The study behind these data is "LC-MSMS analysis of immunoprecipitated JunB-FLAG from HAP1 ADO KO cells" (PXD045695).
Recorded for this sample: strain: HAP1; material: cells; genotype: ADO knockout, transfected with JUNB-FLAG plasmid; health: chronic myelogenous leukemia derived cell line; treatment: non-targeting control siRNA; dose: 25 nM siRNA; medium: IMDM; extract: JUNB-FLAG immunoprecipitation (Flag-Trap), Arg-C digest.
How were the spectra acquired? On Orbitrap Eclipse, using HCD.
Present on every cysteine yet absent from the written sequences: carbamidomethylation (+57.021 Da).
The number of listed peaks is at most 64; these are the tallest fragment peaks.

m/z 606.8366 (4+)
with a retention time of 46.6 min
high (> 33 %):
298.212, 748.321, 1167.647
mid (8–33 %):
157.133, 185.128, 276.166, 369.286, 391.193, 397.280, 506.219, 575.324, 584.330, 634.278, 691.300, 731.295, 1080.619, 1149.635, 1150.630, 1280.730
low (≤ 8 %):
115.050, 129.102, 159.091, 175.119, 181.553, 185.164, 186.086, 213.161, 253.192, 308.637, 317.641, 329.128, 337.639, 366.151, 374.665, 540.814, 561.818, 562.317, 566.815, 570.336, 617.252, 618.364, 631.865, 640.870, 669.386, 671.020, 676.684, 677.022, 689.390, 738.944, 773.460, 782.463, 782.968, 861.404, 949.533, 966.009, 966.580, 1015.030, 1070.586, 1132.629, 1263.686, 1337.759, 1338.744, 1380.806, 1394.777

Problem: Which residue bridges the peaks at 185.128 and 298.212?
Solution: Here the gap is 113.084, a match for leucine or isoleucine (L/I) with its residue mass of 113.084.

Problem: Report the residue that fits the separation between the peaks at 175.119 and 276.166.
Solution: The peaks are 101.047 apart, matching threonine (T) with residue mass 101.048.

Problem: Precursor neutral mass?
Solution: Neutral mass: 2423.317 Da; formula: (m/z − 1.00728) × 4.

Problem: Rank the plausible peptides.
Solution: ALLVPPKAKPFLSNSLGGQDDTR, very strong

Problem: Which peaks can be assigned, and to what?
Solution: 115.050 int GG | 157.133 a2 | 175.119 y1 | 185.128 b2 | 185.164 int LV-CO | 186.086 int GQ | 213.161 int LV | 276.166 y2 | 298.212 b3 | 308.637 y5-H2O^2 | 317.641 y5^2 | 337.639 y6-NH3^2 | 366.151 y7-NH3^2 | 369.286 a4 | 374.665 y7^2 | 391.193 y3 | 397.280 b4 | 506.219 y4 | 617.252 y5-NH3 | 634.278 y5 | 676.684 y19^3 | 677.022 y19^3+i | 691.300 y6 | 731.295 y7-NH3 | 738.944 b14^2 | 748.321 y7 | 773.460 b15-H2O^2 | 782.463 b15^2 | 782.968 b15^2+i | 861.404 y8 | 966.009 y18^2

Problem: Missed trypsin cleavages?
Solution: 1, after K7.

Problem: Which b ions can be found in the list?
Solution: b2, b3, b4, b14 and b15.

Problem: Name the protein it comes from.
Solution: SH3 and PX domain-containing protein 2B (SH3PXD2B, A1X283), residues 797 to 819.